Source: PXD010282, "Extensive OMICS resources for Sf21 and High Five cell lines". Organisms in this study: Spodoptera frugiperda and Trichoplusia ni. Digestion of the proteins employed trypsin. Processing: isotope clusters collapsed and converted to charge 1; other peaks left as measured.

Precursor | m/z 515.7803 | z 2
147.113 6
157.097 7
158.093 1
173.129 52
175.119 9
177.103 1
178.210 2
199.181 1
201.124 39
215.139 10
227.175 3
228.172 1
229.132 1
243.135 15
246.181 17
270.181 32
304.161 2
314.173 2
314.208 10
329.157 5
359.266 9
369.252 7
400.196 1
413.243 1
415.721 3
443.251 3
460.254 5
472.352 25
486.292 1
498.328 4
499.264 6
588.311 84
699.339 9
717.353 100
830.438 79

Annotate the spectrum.
y1	175.119
y2	304.161
y4	460.254
y6	588.311
y7	717.353
y8	830.438
y8++	415.721
b2	201.124
b3	314.208
b4	443.251
y1-NH3	158.093
y5-H2O	499.264
y7-H2O	699.339
a2	173.129
int(GV)	157.097
int(LL-CO)	199.181
int(LE-CO)	215.139
int(LL)	227.175
int(LE)	243.135
int(LEA)	314.173

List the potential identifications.
SLLEAGGVER (99%)

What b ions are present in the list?
b2, b3 and b4.

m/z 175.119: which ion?
The m/z 175.119 peak is y1, meaning the last residue (R), charge 1+.